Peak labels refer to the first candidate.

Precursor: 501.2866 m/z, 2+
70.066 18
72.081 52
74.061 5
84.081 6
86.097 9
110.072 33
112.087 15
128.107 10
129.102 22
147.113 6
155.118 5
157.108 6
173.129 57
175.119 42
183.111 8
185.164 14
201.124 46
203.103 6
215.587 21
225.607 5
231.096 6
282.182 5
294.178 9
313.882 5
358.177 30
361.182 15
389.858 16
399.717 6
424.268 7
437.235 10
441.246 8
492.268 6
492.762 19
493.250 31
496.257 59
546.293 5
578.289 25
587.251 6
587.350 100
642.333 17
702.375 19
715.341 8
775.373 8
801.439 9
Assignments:
587.350 → y_5
173.129 → a_2
72.081 → imm V
201.124 → b_2
175.119 → y_1
702.375 → y_6
112.087 → imm R-NH3
361.182 → y_3
294.178 → y_5++
801.439 → y_7
86.097 → imm L/I
183.111 → b_2-H2O
157.108 → y_1-H2O
282.182 → b_3-H2O
74.061 → imm T
Peptide matches:
- VTVDLIEGR (0.98)
PTMs: none
Formula: C43H76N12O15
Monoisotopic mass: 1000.5553 Da
Error: +3.3 ppm
Backbone bonds with an ion: 5 of 8
From protein: Chaperone protein ClpB (clpB, Q0RMK3)
Location: 852-860
Species: Frankia alni
Residues whose order the peaks leave open: V1-T2, E7-G8

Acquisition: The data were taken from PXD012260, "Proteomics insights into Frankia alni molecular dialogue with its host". Sample from Frankia alni ACN14a. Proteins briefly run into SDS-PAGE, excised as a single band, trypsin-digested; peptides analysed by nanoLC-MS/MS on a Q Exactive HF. The proteins were cleaved with trypsin.